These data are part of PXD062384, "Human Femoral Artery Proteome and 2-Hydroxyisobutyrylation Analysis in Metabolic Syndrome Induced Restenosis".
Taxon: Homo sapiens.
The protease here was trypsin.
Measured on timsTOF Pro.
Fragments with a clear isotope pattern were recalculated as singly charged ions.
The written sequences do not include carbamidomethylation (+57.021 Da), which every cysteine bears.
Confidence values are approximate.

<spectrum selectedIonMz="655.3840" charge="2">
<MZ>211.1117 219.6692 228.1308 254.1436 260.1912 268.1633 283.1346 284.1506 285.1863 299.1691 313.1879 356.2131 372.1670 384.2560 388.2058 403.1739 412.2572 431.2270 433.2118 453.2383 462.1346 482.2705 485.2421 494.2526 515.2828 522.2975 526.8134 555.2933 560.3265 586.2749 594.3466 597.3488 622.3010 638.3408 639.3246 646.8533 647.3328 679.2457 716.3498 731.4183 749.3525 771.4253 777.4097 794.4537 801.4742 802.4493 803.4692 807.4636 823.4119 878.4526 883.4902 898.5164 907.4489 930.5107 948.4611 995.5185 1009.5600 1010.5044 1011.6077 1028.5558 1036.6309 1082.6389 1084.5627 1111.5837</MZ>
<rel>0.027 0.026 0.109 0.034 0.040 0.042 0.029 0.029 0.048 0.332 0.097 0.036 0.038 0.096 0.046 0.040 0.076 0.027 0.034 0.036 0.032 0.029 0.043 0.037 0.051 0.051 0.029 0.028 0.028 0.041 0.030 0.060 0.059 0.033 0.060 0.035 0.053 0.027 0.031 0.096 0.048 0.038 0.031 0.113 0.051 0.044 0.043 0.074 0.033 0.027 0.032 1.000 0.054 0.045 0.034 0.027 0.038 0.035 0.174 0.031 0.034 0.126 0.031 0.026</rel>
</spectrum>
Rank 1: VQAIPAVANWIK (probable)
Modified residues: none
Calculated mass: 1308.7554 Da
Error: -1.5 ppm
Intensity explained: 51%
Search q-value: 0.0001
From protein: Hematopoietic prostaglandin D synthase (HPGDS, O60760)
Species: Homo sapiens
Order taken from the database: V1-Q2, A6-A8, N9-K12
Fragment annotation: 211.1117 = b2-17; 228.1308 = b2; 299.1691 = b3; 313.1879 = int. QAI; 372.1670 = int. ANW; 412.2572 = b4; 560.3265 = y4; 597.3488 = y11-17(2+); 639.3246 = int. PAVANW; 801.4742 = y7; 898.5164 = y8; 1011.6077 = y9; 1082.6389 = y10